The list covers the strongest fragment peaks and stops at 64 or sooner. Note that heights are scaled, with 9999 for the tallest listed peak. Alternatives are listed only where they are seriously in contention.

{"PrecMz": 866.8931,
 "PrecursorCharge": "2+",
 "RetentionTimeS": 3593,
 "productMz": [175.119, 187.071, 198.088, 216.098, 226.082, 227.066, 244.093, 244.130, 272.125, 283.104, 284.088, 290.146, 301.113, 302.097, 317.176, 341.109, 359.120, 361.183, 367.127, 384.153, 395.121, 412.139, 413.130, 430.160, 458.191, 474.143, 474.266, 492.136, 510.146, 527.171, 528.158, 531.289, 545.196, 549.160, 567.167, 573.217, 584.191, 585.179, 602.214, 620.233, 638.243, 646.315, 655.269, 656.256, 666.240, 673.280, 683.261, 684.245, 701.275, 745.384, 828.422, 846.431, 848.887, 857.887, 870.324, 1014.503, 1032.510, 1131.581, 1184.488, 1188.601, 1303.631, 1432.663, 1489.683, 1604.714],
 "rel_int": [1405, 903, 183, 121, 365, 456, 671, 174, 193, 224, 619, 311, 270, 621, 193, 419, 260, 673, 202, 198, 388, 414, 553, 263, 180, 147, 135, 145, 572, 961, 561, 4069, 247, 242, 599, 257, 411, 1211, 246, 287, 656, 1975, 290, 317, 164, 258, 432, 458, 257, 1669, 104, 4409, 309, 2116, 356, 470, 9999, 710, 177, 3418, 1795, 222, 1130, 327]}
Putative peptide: QDGEDGVWTVDGLADR, 99%
Modified residues: none | Elemental formula: C72H109N21O29 | Calculated monoisotopic mass: 1731.7700 Da | Error: +0.9 ppm | Taxon: Sordaria macrospora | Residues whose order the peaks leave open: none
Peak annotations:
m/z 175.119: y1+
m/z 290.146: y2+
m/z 361.183: y3+
m/z 474.266: y4+
m/z 531.289: y5+
m/z 646.315: y6+
m/z 745.384: y7+
m/z 846.431: y8+
m/z 1032.510: y9+
m/z 1131.581: y10+
m/z 1188.601: y11+
m/z 1303.631: y12+
m/z 1432.663: y13+
m/z 1489.683: y14+
m/z 1604.714: y15+
m/z 244.093: b2+
m/z 301.113: b3+
m/z 430.160: b4+
m/z 701.275: b7+
m/z 828.422: y8-H2O+
m/z 1014.503: y9-H2O+
m/z 226.082: b2-H2O+
m/z 227.066: b2-NH3+
m/z 283.104: b3-H2O+
m/z 284.088: b3-NH3+
m/z 413.130: b4-NH3+
m/z 527.171: b5-H2O+
m/z 528.158: b5-NH3+
m/z 584.191: b6-H2O+
m/z 585.179: b6-NH3+
m/z 683.261: b7-H2O+
m/z 684.245: b7-NH3+
m/z 870.324: b8-NH3+
m/z 1184.488: b11-H2O+
m/z 216.098: a2+
m/z 673.280: a7+
m/z 857.887: prec-H2O++
m/z 187.071: internal-GE
m/z 272.125: internal-DGV
m/z 302.097: internal-DGE
m/z 359.120: internal-GEDG

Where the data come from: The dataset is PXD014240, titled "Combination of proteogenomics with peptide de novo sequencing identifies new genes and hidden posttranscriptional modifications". The biological source of the sample is Sordaria macrospora. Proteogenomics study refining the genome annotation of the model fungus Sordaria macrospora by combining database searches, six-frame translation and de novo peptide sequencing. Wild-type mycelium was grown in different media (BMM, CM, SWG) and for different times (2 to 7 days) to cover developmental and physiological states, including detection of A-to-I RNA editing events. The sample: strain: R19027 (wild type); genotype: wild type; genome: PRJNA391581; material: mycelium; time: 7 days; medium: BMM liquid medium; method: trypsin digestion, pH 8. Digest: trypsin.